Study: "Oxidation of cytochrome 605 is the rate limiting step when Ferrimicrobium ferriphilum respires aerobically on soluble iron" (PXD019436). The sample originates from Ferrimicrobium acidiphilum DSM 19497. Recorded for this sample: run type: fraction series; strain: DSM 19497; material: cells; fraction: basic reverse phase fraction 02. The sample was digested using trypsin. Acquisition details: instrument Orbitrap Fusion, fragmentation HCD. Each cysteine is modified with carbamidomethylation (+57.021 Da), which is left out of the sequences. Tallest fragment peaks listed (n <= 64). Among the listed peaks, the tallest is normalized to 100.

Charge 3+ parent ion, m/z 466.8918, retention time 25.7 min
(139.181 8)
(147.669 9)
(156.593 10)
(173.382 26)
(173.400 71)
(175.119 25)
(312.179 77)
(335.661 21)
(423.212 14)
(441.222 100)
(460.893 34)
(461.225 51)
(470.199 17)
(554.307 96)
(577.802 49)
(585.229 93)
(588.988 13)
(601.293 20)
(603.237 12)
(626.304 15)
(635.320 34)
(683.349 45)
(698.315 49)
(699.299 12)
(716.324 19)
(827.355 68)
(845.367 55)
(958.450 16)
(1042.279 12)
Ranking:
- EDSRDIEIEHR | 99%
Mods: none | Formula: C56H91N19O23 | Calculated monoisotopic mass: 1397.6535 Da | Intensity explained: 83% | Protein: DNA-directed RNA polymerase subunit beta' (rpoC, A0A0D8FX28) | Species: Ferrimicrobium acidiphilum | Measured neutral mass: 1397.654 Da
Identified fragments: y1 = 175.119 | y2 = 312.179 | y2++ = 156.593 | y3 = 441.222 | y4 = 554.307 | y5 = 683.349 | y9++ = 577.802 | y10++ = 635.320 | b5 = 603.237 | b6 = 716.324 | b7 = 845.367 | b8 = 958.450 | y3-H2O = 423.212 | y10-H2O++ = 626.304 | b4-H2O = 470.199 | b5-H2O = 585.229 | b6-H2O = 698.315 | b6-NH3 = 699.299 | b7-H2O = 827.355 | precursor-H2O+++ = 460.893 | precursor-H2O+++ 13C = 461.225